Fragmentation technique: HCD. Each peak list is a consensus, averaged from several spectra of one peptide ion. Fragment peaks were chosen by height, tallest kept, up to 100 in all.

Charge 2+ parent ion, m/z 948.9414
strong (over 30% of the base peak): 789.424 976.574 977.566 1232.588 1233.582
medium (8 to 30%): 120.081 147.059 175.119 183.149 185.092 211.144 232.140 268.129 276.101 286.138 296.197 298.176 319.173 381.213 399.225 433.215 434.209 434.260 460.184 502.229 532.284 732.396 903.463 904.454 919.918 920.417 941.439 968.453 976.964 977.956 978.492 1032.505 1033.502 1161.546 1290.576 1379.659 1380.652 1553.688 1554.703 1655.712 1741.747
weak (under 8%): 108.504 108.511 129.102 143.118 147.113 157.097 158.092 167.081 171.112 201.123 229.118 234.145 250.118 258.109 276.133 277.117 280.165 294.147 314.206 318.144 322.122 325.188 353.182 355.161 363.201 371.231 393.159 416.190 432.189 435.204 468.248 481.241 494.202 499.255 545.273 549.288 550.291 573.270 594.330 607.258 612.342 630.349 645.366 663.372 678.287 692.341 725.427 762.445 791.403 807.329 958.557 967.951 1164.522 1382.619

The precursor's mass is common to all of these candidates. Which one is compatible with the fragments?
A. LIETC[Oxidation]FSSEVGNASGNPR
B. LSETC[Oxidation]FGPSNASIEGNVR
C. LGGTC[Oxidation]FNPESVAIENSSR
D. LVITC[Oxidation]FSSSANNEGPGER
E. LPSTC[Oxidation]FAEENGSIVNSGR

Choose E, LPSTC[Oxidation]FAEENGSIVNSGR.

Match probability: 99%
Assigned peaks: 120.081 [F immonium]; 158.092 [y1-NH3]; 175.119 [y1]; 183.149 [a2]; 211.144 [b2]; 232.140 [y2]; 268.129 [internal-PST-H2O]; 280.165 [b3-H2O]; 286.138 [internal-PST]; 298.176 [b3]; 319.173 [y3]; 371.231 [a4]; 381.213 [b4-H2O]; 399.225 [b4]; 416.190 [y4-NH3]; 433.215 [y4]; 532.284 [y5]; 645.366 [y6]; 732.396 [y7]; 789.424 [y8]; 903.463 [y9]; 1032.505 [y10]; 1033.502 [y10 iso1]; 1161.546 [y11]; 1232.588 [y12]; 1233.582 [y12 iso1]; 1379.659 [y13]; 1380.652 [y13 iso1]